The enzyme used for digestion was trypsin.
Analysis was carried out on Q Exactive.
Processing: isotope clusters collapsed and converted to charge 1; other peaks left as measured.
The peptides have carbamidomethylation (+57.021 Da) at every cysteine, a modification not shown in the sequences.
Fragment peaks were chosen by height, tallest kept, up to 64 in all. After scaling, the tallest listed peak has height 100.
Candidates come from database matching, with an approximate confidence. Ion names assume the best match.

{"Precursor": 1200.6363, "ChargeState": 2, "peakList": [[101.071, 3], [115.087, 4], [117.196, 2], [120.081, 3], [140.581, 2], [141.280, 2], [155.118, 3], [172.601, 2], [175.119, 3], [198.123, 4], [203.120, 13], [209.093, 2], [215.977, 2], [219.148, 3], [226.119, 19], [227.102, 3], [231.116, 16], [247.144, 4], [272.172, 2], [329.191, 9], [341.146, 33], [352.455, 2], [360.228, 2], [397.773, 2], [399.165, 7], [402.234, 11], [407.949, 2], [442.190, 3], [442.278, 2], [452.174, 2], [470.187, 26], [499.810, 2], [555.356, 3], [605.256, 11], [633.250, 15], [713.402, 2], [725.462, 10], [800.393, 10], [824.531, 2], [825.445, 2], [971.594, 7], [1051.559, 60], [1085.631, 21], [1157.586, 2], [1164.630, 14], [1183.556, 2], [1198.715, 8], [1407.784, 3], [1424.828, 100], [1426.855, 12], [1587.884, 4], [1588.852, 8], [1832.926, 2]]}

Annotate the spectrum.
y1+ = 175.119, y2+ = 272.172, y3+ = 329.191, y4+ = 442.278, y5+ = 555.356, y7+ = 725.462, y8+ = 824.531, y9+ = 971.594, y10+ = 1085.631, y11+ = 1198.715, y13+ = 1424.828, y14+ = 1587.884, b2+ = 231.116, y13-NH3+ = 1407.784, a2+ = 203.120, internal-PQ-CO = 198.123, internal-FV-CO = 219.148, internal-PQ = 226.119, internal-PE = 227.102, internal-FV = 247.144, internal-PQD = 341.146, internal-PQDE = 470.187, internal-PQDEY = 633.250, immonium Q = 101.071, immonium F = 120.081

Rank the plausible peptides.
VMIPQDEYPEINFVGLLIGPR (0.99)

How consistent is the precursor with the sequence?
From the calculated m/z, 1200.6352, an error of +0.9 ppm follows.

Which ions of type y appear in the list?
y1, y2, y3, y4, y5, y7, y8, y9, y10, y11, y13 and y14.